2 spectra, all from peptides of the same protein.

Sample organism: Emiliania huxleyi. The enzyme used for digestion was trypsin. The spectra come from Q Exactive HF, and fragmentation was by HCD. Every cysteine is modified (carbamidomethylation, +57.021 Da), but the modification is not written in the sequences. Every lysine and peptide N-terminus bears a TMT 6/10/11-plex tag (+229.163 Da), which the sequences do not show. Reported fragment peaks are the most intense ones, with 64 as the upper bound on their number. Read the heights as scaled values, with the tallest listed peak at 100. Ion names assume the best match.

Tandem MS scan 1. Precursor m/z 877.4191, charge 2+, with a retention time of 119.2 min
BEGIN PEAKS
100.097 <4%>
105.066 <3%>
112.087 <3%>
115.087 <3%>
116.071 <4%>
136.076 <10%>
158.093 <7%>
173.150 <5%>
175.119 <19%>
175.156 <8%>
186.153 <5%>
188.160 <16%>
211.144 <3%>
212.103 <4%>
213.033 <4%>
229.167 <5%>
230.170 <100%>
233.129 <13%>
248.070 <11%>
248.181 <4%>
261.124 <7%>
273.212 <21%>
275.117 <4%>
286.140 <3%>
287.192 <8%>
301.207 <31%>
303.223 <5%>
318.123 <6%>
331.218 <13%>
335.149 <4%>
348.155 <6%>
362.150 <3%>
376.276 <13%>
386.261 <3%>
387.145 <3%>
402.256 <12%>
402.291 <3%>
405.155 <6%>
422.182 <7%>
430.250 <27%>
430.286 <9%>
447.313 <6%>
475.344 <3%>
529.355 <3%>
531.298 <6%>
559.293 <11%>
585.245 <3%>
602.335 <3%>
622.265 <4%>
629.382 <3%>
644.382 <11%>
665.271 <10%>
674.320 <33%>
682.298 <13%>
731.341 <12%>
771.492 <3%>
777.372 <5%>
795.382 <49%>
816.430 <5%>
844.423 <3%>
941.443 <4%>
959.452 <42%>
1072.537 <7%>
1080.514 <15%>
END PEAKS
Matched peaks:
112.087  imm(R-NH3)
136.076  imm(Y)
158.093  y1-NH3
175.119  y1
211.144  internal LP
230.170  cleaved tag
233.129  internal PY-CO
248.070  internal SC
261.124  internal PY
273.212  a1
286.140  internal DGI
301.207  b1
318.123  y2-NH3
335.149  y2
348.155  internal PYS
402.256  a2
405.155  y3-NH3
422.182  y3
430.250  b2
531.298  a3
559.293  b3
585.245  y4
665.271  y5-NH3
674.320  b4
682.298  y5
731.341  b5
777.372  y6-H2O
795.382  y6
816.430  a6
844.423  b6
941.443  b7-H2O
959.452  b7
1072.537  b8
1080.514  y9
Ranked matches:
* AEEDGIDLPYSCR (0.99)

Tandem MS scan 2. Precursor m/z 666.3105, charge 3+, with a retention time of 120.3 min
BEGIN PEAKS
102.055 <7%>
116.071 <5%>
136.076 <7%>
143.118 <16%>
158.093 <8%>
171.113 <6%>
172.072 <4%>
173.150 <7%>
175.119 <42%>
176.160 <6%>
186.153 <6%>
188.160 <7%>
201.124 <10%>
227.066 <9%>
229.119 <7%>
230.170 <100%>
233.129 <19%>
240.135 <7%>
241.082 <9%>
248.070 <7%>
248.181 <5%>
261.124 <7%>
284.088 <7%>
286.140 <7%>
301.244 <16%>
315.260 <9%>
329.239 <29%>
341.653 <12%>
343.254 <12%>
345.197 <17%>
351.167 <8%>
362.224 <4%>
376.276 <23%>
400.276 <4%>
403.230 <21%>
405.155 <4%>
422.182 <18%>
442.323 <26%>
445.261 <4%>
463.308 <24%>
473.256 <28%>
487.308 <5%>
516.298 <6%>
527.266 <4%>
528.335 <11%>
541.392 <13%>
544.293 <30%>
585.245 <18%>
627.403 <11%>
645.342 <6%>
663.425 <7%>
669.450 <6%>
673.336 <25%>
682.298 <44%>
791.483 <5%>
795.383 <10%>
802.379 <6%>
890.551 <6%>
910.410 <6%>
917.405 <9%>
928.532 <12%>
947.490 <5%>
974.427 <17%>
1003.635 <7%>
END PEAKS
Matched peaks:
102.055  imm(E)
136.076  imm(Y)
158.093  y1-NH3
175.119  y1
230.170  cleaved tag
286.140  internal DGI
341.653  y5++
345.197  b1
405.155  y3-NH3
422.182  y3
445.261  a2
473.256  b2
516.298  a3
527.266  b3-NH3
544.293  b3
585.245  y4
645.342  a4
673.336  b4
682.298  y5
795.383  y6
802.379  b5
910.410  y7
917.405  b6
974.427  b7
Ranked matches:
* DQAEEDGIDLPYSCR (0.99)

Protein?
Ferredoxin (EMIHUDRAFT_75661, R1ECK8).

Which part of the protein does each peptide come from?
DQAEEDGIDLPYSCR (26-40), AEEDGIDLPYSCR (28-40).

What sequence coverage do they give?
The coverage comes to 15 of 92 residues, or 16%.